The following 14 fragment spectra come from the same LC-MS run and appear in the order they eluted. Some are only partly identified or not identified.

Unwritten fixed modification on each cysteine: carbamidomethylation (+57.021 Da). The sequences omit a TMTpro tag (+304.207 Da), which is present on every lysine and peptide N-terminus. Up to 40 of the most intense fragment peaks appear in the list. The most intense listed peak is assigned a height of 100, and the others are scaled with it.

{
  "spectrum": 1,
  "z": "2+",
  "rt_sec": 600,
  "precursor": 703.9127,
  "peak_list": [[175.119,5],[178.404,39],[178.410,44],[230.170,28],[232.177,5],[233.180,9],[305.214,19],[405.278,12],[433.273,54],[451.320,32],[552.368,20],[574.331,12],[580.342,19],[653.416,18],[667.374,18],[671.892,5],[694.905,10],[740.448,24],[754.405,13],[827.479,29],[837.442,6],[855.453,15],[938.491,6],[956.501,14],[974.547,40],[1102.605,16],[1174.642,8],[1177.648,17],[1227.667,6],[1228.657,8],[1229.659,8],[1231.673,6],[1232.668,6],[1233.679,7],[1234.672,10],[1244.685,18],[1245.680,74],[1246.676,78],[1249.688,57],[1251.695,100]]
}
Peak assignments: {"305.214": "tag ion", "405.278": "a1", "433.273": "b1", "451.320": "y1", "552.368": "y2", "580.342": "b2", "653.416": "y3", "667.374": "b3", "694.905": "p-H2O^2", "740.448": "y4", "754.405": "b4", "827.479": "y5", "837.442": "b5-H2O", "855.453": "b5", "938.491": "b6-H2O", "956.501": "b6", "974.547": "y6"}
Sequence: QFSSTTK
Confidence: 0.99

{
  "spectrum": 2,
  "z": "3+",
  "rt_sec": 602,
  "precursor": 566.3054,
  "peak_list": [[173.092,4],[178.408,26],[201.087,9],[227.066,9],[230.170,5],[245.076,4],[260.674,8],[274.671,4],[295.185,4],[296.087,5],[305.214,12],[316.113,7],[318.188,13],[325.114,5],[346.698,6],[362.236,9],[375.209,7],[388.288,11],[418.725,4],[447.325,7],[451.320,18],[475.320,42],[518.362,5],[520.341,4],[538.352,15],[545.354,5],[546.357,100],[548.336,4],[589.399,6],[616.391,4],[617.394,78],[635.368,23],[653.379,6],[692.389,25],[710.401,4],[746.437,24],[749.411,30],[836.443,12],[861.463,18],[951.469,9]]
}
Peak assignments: none
Sequence: unassigned

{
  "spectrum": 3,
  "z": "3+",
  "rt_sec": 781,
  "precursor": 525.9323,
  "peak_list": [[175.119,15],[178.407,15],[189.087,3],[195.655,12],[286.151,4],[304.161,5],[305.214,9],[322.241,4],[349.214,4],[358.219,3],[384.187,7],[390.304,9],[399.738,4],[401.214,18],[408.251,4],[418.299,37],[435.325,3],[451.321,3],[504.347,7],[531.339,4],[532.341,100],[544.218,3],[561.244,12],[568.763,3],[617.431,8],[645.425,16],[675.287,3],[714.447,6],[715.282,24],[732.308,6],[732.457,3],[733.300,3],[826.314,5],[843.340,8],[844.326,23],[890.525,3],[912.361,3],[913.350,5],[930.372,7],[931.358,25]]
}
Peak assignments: none
Sequence: no confident match

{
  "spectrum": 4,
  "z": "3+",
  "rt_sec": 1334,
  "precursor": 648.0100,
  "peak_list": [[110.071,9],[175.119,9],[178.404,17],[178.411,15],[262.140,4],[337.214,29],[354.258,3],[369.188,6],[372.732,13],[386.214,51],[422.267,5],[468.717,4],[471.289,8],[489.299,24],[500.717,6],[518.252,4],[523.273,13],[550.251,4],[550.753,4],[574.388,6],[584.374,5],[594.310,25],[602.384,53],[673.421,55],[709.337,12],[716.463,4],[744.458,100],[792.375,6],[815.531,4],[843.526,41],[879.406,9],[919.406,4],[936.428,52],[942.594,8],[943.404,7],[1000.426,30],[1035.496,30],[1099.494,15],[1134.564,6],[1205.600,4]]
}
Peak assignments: {"110.071": "imm H", "175.119": "y1", "262.140": "y4^2", "369.188": "y3-NH3", "386.214": "y3", "468.717": "y9-CH4SO^2", "471.289": "b2-H2O", "489.299": "b2", "500.717": "y9^2", "518.252": "y10-CH4SO^2", "523.273": "y4", "550.251": "y10^2", "550.753": "y10^2 13C", "574.388": "a3", "584.374": "b3-H2O", "594.310": "y5", "602.384": "b3", "673.421": "b4", "709.337": "y6", "716.463": "a5", "744.458": "b5", "792.375": "y7-CH4SO", "815.531": "a6", "843.526": "b6", "879.406": "y8-CH4SO", "936.428": "y9-CH4SO", "942.594": "b7", "943.404": "y8", "1000.426": "y9", "1035.496": "y10-CH4SO", "1099.494": "y10", "1134.564": "y11-CH4SO", "1205.600": "y12-CH4SO"}
Sequence: PSIAAVVGSM[+15.9949]DAHPNR
Confidence: 0.99

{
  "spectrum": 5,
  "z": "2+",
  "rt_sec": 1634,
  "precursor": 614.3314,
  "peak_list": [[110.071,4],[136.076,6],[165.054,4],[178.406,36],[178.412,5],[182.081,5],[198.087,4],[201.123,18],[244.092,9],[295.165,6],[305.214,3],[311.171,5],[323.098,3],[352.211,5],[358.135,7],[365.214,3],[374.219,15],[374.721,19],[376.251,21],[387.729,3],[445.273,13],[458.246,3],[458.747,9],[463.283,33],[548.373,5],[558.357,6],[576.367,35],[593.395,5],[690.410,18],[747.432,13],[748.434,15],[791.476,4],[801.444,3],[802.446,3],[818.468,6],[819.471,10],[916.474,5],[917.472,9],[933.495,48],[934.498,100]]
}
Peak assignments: {"136.076": "imm Y", "182.081": "y1", "201.123": "int(SL)", "244.092": "int(GAD)", "295.165": "y2", "305.214": "tag ion", "358.135": "int(NGAD)", "376.251": "b1", "445.273": "b2-H2O", "463.283": "b2", "548.373": "a3", "558.357": "b3-H2O", "576.367": "b3", "690.410": "b4", "747.432": "b5", "801.444": "b6-NH3", "818.468": "b6", "916.474": "b7-NH3", "933.495": "b7"}
Sequence: ASLNGADIY
Confidence: 0.99

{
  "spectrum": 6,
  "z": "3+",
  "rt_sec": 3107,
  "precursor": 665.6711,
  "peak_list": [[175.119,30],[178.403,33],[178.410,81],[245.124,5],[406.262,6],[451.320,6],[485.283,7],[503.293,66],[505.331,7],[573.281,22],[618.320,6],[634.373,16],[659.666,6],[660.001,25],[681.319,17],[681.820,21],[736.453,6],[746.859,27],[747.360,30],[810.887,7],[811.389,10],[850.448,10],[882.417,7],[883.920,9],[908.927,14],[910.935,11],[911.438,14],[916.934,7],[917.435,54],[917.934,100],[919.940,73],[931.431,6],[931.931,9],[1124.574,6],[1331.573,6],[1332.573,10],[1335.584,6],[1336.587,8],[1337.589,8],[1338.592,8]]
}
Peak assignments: none
Sequence: not identified

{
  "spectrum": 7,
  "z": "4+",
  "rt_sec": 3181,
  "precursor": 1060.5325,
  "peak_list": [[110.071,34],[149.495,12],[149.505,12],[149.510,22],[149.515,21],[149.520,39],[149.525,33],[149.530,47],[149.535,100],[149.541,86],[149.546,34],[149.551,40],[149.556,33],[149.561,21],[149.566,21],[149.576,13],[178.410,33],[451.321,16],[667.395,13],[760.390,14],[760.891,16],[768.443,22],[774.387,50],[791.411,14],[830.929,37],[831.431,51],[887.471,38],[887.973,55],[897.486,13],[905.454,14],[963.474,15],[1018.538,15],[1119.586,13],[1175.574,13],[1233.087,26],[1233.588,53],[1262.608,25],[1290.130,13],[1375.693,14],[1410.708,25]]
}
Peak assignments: {"110.071": "imm H", "451.321": "y1", "667.395": "y3", "768.443": "y4", "774.387": "b10^2", "791.411": "b4", "830.929": "b11^2", "831.431": "b11^2 13C", "887.471": "b12^2", "887.973": "b12^2 13C", "897.486": "y5", "905.454": "b5", "963.474": "y15^2", "1018.538": "b6", "1119.586": "b7", "1175.574": "y7", "1233.087": "y20^2", "1233.588": "y20^2 13C", "1262.608": "y8", "1375.693": "y9", "1410.708": "b9"}
Sequence: IEEDNLTYQHLLPESPEPSASHALSDYETSEK at M+1
Confidence: 0.99

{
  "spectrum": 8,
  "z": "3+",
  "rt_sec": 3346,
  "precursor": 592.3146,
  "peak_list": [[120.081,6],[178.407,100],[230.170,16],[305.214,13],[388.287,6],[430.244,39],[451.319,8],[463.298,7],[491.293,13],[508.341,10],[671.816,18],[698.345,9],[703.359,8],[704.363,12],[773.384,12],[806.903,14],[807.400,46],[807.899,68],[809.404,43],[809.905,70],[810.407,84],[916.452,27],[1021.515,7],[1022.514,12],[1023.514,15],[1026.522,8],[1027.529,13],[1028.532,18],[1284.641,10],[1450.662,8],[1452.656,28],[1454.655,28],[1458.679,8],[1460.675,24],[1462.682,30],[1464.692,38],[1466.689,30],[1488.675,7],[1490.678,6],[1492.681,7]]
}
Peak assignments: {"120.081": "imm F", "305.214": "tag ion", "430.244": "y5^2", "451.319": "y1", "463.298": "a1", "491.293": "b1", "508.341": "y2", "916.452": "b4", "1284.641": "y8"}
Sequence: WYFDVTEGK plus a sodium ion in place of a proton (+21.982 Da), site not determined
Confidence: 0.40

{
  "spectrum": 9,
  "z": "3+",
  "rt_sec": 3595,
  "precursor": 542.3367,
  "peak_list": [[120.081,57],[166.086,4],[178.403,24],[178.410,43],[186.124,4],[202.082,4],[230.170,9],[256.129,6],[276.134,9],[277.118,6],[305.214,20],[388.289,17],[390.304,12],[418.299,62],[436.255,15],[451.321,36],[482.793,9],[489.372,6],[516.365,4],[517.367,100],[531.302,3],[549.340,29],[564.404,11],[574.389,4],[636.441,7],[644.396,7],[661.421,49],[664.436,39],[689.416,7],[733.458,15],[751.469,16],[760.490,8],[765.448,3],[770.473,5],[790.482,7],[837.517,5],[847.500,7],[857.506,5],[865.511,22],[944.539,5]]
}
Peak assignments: {"120.081": "imm F", "202.082": "int(SN)", "305.214": "tag ion", "390.304": "a1", "418.299": "b1", "451.321": "y1", "489.372": "a2", "517.367": "b2", "564.404": "y2", "636.441": "a3", "644.396": "y3-NH3", "661.421": "y3", "664.436": "b3", "733.458": "b4-H2O", "751.469": "b4", "760.490": "y4", "837.517": "a5", "847.500": "b5-H2O", "857.506": "y5-NH3", "865.511": "b5", "944.539": "y6-NH3"}
Sequence: LVFSNVN[-17.0265]LK
Confidence: 0.75

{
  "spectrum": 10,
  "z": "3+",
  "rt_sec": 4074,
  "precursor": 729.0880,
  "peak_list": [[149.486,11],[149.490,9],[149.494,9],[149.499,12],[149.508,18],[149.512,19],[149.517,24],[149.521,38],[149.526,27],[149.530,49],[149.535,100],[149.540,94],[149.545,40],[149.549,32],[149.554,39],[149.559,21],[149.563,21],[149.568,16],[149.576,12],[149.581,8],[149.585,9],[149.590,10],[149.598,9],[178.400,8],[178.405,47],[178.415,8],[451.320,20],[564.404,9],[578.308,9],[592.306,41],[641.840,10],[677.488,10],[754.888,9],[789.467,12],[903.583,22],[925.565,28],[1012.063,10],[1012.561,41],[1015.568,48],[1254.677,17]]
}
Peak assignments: none
Sequence: not identified

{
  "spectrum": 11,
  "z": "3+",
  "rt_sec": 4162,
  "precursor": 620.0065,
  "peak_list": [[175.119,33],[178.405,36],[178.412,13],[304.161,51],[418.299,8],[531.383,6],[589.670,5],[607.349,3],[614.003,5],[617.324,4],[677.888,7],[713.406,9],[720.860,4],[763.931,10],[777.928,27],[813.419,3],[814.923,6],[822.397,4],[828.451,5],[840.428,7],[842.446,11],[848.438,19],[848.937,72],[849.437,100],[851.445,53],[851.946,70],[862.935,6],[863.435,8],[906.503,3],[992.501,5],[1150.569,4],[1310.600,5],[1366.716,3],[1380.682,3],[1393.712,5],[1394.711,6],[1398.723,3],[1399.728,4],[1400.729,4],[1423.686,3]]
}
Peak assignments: {"175.119": "y1", "304.161": "y2", "418.299": "b1", "531.383": "b2", "614.003": "p-H2O^3", "720.860": "y13^2", "822.397": "y7-NH3", "906.503": "b6", "992.501": "y9-NH3", "1150.569": "y11-NH3", "1310.600": "y12-NH3", "1423.686": "y13-NH3"}
Sequence: IICSAGLSLLAEER, carrying a sodium ion in place of a proton (+21.982 Da) at an undetermined site
Confidence: 0.40

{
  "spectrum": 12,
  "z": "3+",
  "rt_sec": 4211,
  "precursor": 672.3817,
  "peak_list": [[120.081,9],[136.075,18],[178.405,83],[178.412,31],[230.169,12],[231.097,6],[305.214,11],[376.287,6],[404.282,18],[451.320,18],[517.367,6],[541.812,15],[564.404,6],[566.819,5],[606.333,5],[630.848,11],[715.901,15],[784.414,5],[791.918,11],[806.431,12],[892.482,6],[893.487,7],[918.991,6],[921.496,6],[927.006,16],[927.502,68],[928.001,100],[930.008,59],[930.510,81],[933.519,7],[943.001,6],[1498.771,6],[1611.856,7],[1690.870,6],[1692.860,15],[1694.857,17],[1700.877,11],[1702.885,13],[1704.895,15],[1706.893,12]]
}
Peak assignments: none
Sequence: none found

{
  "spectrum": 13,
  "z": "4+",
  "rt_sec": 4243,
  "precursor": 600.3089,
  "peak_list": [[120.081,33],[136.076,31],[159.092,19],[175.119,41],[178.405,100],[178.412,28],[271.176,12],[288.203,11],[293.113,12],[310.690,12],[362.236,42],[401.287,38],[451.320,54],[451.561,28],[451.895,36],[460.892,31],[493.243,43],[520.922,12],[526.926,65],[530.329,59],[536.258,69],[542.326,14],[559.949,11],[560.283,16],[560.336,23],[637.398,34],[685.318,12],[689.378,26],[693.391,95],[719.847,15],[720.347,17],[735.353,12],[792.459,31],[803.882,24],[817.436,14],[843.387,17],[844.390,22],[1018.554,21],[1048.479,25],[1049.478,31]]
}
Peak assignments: {"136.076": "imm Y", "175.119": "y1", "271.176": "y2-NH3", "288.203": "y2", "362.236": "b1", "401.287": "y3", "530.329": "y4", "542.326": "b3-H2O", "560.336": "b3", "685.318": "y11^2", "689.378": "b4", "693.391": "y5", "792.459": "y6", "817.436": "b5", "1018.554": "y8"}
Sequence: GPTEQLVSPEPEVYEILR, carrying a calcium ion in place of two protons (+37.947 Da) at an undetermined site
Confidence: 0.90

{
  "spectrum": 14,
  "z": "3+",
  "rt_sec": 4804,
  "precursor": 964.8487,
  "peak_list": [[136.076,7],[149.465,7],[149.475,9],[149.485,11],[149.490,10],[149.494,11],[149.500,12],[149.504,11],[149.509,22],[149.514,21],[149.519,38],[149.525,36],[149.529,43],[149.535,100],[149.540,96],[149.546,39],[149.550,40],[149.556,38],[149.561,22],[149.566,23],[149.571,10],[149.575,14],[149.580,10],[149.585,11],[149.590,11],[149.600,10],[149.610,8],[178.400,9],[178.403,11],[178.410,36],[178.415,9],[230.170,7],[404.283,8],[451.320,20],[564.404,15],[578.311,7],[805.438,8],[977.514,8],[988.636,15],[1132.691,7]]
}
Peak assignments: {"136.076": "imm Y", "451.320": "y1", "564.404": "y2", "578.311": "b3", "805.438": "b5", "977.514": "b7", "988.636": "y6", "1132.691": "y8"}
Sequence: TGDVQTASYCMLQGSPLDVLK at M+1
Confidence: 0.75

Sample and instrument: The sample under study is from Homo sapiens. The enzyme used for digestion was trypsin. Fragment spectra were generated by HCD and measured on Orbitrap Fusion Lumos.